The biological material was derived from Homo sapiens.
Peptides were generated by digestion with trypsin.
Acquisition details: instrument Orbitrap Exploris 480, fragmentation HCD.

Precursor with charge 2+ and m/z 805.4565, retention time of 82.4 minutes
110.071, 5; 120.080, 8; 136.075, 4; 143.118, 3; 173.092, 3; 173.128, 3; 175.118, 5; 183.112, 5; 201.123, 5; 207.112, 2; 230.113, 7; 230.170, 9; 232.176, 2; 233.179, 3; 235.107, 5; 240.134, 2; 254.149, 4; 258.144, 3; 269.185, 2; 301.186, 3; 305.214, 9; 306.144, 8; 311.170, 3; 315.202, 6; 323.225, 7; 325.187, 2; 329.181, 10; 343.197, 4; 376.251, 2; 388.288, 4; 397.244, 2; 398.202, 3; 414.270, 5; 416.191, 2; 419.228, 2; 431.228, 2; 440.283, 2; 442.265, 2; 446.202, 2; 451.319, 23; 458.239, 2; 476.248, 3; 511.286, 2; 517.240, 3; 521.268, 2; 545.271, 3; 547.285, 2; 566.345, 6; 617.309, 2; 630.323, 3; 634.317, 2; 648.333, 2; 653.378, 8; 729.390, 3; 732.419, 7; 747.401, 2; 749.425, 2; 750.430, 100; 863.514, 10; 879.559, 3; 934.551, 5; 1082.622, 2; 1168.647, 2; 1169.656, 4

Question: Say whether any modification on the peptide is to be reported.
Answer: Yep: a TMTpro tag on K13.

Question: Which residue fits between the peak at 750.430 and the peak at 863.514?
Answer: Between the peaks lies a gap of 113.084, matching leucine or isoleucine (L/I), for which the residue mass is 113.084.

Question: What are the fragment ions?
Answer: y1 at 451.319, y2 at 566.345, y3 at 653.378, y4 at 750.430, y5 at 863.514, y6 at 934.551, y8 at 1168.647, b2 at 201.123, b4 at 329.181, b5 at 442.265, b8 at 747.401, y4-H2O at 732.419, b2-H2O at 183.112, b3-H2O at 254.149, b4-H2O at 311.170, b6-H2O at 511.286, b8-H2O at 729.390, a2 at 173.128, a4 at 301.186, a5 at 414.270, int(TA) at 173.092, int(SF-CO) at 207.112, int(TAG) at 230.113, int(SF) at 235.107, int(GIS-H2O) at 240.134, int(GIS) at 258.144, int(SFA) at 306.144, int(TAGI) at 343.197, int(ISFA) at 419.228, immonium F at 120.080, cleaved tag at 305.214

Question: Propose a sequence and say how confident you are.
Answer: VTAGISFAIPSDK[+304.2071] (0.99)

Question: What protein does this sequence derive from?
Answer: Serine protease HTRA1 (HTRA1, Q92743), residues 347 to 359.